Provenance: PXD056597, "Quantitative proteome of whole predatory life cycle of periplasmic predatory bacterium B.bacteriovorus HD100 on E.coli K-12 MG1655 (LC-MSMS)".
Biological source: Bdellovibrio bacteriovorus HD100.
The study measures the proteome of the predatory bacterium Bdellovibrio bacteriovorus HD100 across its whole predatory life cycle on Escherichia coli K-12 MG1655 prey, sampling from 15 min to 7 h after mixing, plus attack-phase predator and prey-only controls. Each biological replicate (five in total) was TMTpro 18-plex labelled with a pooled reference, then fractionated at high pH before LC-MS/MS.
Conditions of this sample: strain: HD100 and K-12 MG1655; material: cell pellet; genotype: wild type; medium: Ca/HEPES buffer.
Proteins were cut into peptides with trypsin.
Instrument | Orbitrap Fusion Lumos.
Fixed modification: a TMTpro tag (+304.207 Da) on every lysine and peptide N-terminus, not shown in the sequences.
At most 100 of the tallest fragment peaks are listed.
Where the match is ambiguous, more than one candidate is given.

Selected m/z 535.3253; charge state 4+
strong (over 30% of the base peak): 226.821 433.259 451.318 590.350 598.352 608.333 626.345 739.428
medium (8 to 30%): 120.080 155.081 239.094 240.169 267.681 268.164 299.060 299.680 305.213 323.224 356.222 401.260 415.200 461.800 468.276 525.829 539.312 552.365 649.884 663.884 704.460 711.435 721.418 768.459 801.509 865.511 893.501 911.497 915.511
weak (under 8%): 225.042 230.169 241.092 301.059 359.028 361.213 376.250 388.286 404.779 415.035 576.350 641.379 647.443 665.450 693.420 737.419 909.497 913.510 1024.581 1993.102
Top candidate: AKNQEFFLTK
Certainty: 0.99
Mods: only the fixed ones; Chemical formula: C81[13C]21H163N17[15N]6O25; Monoisotopic mass: 2137.2717 Da; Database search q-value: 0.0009; Taxon: Bdellovibrio bacteriovorus; Observed mass: 2137.272 Da; Stretches of unproven order: none
Peak assignments:
  120.080 Imm-F
  267.681 y2-H2O^2+
  305.213 tag ion
  376.250 b1
  404.779 b2^2+
  451.318 y1
  461.800 b3^2+
  525.829 b4^2+
  552.365 y2
  590.350 b5^2+
  647.443 y3-H2O
  663.884 b6^2+
  665.450 y3
  737.419 b7^2+